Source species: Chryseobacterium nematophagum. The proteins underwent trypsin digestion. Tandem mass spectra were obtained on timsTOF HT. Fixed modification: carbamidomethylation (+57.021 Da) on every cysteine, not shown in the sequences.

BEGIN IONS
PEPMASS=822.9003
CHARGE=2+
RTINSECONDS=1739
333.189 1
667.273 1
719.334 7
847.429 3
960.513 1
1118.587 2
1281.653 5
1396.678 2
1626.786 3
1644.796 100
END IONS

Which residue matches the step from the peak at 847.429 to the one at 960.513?
Gap of 113.084 observed, consistent with residue mass 113.084 for leucine or isoleucine (L/I).

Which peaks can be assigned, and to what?
333.189 (y(3) +GTR), 719.334 (y(7)), 847.429 (y(8) +K), 960.513 (y(9) +I), 1118.587 (y(11) +GT), 1281.653 (y(12) +Y), 1396.678 (y(13) +D), 667.273 (b(6)-H2O), 1644.796 (p)

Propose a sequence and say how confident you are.
TFDYGTIKPSSDGTR
Posterior probability: 99%
Alternatives: n/a

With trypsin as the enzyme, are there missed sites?
The peptide contains none.

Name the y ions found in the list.
y3, y7, y8, y9, y11, y12 and y13.

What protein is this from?
DUF1573 domain-containing protein (D1631_06725, A0A3M7TDI0), residues 28 to 42; it is shared, with other genes numbering 1.